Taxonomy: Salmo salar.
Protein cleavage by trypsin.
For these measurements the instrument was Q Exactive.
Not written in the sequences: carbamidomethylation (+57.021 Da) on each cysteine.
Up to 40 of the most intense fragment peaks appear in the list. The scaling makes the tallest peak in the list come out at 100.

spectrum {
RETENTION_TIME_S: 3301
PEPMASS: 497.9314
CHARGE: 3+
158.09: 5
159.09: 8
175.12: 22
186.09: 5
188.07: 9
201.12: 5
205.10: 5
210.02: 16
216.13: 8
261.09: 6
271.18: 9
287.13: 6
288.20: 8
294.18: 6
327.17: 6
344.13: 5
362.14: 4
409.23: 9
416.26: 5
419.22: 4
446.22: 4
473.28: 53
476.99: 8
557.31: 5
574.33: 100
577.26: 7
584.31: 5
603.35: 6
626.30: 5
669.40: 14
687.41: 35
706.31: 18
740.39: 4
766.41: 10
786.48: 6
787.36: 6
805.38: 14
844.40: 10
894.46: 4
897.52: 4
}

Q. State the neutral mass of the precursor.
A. M = (m/z − 1.00728) × 3 = 1490.772 Da.

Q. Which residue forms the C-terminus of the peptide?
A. It is arginine (R).

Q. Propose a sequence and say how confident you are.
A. SKETMEVLTGQIR
Conf.: confident, 99%
Next best: none close

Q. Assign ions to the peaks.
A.
  158.09 y(1)-NH3
  175.12 y(1)
  186.09 int GQ
  216.13 b(2)
  261.09 int ME
  271.18 y(2)-NH3
  287.13 int TGQ
  288.20 y(2)
  327.17 b(3)-H2O
  344.13 int ETM-H2O
  362.14 int ETM
  416.26 y(3)
  446.22 b(4)
  473.28 y(4)
  574.33 y(5)
  577.26 b(5)
  669.40 y(6)-H2O
  687.41 y(6)
  706.31 b(6)
  786.48 y(7)
  787.36 b(7)-H2O
  805.38 b(7)
  897.52 y(8)-H2O